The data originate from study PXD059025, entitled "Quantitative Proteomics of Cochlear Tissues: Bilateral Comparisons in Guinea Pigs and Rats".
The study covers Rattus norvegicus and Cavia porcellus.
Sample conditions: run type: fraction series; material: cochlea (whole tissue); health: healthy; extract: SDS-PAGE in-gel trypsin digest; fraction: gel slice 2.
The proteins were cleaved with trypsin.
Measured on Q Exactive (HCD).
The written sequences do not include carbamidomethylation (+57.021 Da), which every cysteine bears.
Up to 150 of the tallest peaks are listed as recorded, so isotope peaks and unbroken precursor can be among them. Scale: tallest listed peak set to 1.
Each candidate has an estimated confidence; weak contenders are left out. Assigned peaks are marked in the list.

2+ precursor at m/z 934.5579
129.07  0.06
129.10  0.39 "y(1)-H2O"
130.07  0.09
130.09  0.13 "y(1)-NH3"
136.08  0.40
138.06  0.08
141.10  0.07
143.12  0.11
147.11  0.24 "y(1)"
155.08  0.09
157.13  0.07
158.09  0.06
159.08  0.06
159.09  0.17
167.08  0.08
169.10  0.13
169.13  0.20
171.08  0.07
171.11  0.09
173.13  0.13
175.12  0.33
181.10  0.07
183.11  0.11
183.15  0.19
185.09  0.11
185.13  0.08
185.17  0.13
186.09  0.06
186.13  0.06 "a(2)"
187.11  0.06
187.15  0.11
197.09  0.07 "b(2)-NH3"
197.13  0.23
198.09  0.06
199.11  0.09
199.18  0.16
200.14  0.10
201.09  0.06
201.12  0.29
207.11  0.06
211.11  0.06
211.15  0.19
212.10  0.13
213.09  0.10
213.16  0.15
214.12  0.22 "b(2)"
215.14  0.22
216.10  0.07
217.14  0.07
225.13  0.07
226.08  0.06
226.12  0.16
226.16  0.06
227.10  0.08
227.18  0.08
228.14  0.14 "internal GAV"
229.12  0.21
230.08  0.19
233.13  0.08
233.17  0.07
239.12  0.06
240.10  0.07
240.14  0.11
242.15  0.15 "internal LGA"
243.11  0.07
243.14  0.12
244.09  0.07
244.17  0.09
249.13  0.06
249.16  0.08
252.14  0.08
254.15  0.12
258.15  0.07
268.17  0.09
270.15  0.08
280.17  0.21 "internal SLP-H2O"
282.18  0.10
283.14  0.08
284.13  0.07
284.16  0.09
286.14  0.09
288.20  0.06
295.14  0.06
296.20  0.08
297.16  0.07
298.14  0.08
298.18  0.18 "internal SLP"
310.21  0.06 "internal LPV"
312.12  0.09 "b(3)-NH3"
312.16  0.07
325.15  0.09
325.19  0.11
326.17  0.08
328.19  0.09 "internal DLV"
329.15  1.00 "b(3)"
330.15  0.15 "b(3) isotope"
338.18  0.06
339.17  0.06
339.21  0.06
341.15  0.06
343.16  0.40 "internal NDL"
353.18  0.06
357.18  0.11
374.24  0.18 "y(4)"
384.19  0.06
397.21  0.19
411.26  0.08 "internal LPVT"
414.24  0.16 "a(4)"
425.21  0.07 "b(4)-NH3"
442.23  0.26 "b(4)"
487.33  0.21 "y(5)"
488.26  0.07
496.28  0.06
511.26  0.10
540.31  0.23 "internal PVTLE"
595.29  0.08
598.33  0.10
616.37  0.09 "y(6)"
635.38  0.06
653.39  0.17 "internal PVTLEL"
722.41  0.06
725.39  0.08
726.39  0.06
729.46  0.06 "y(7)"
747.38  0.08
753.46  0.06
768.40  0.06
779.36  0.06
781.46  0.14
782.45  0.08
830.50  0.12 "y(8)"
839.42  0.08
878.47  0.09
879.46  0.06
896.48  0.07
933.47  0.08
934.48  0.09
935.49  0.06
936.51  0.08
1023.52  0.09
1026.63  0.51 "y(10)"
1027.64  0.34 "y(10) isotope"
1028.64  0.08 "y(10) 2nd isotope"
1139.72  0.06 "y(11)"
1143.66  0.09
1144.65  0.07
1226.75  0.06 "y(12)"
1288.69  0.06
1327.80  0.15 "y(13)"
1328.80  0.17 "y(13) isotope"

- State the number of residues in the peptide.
  The peptide has 18 residues.

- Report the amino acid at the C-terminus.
  K, lysine.

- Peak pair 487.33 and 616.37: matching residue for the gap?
  Difference 129.04, in line with glutamate (E) (residue mass 129.04).

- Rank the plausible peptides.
  VNDLVTSLPVTLELGAVK (99%)

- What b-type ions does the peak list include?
  b2, b3 and b4.

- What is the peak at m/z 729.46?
  Peak m/z 729.46 -> y(7): the last 7 residues (LELGAVK), charge 1+.

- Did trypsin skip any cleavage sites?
  No site was missed.

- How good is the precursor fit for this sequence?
  Error +18.5 ppm vs. calculated m/z 934.5406.